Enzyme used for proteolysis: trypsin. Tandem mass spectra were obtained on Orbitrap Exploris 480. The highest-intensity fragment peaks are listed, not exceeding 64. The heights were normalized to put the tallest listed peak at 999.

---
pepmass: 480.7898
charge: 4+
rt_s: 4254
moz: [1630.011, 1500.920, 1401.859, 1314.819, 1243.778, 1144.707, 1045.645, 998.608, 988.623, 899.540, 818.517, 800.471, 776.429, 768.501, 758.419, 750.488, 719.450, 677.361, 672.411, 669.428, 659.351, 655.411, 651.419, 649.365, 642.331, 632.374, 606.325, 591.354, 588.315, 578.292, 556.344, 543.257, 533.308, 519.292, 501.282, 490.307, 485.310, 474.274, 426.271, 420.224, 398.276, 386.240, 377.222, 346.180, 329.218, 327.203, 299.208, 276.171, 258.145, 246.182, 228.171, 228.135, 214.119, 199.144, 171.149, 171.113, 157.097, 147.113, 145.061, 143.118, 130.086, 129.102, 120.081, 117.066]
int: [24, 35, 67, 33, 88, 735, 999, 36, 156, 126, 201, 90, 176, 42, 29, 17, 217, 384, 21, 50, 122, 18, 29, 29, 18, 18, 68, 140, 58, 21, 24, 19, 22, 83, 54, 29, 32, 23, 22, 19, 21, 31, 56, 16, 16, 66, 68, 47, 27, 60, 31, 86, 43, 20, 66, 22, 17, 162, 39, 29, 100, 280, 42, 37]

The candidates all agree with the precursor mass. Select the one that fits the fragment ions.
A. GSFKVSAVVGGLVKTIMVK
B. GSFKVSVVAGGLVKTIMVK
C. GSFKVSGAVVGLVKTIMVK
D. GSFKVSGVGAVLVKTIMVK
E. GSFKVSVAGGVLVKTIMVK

The answer is A, GSFKVSAVVGGLVKTIMVK.

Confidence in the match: 0.99
Ion assignments: y1 (147.11), y2 (246.18), y3 (377.22), y4 (490.31), y5 (591.35), y6 (719.45), y7 (818.52), y9 (988.62), y10 (1045.65), y11 (1144.71), y12 (1243.78), y13 (1314.82), y14 (1401.86), y15 (1500.92), b2 (145.06), b4 (420.22), b5 (519.29), b6 (606.33), b7 (677.36), b8 (776.43), y1-H2O (129.10), y1-NH3 (130.09), y2-H2O (228.17), b5-H2O (501.28), b6-H2O (588.32), b7-H2O (659.35), b8-H2O (758.42), a2 (117.07), a7 (649.37), int(AV-CO) (143.12), int(VG) (157.10), int(AV) (171.11), int(VV-CO) (171.15), int(VV) (199.14), int(VGG) (214.12), int(GGL) (228.14), int(VSA) (258.15), int(FK) (276.17), int(AVVG) (327.20), int(VKT) (329.22), int(TIM) (346.18), int(KVSA) (386.24), int(GLVK) (398.28), int(KTIM) (474.27), immonium F (120.08)